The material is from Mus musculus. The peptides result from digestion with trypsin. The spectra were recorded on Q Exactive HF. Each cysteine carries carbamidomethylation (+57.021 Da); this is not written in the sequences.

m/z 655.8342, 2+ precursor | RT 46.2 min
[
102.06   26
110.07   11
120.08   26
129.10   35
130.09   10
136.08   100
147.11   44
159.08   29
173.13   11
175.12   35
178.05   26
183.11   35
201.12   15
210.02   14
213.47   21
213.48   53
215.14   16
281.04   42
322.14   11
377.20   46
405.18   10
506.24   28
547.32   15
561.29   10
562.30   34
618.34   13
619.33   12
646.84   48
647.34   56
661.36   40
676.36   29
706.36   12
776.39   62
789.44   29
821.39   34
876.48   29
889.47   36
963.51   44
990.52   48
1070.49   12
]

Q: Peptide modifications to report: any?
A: Yes. To report: oxidation on M3.

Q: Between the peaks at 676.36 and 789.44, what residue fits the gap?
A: A residue mass of 113.08, that of leucine or isoleucine (L/I), matches the observed gap of 113.08.

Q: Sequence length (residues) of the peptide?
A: A total of 12 residues.

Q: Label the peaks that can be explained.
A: y1 = 175.12, y5 = 547.32, y6 = 676.36, y7 = 789.44, y8 = 876.48, y9 = 963.51, b2 = 201.12, b2-H2O = 183.11, a2 = 173.13, immonium E = 102.06

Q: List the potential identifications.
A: LSM(ox)SSLETASLR
Match confidence: 0.99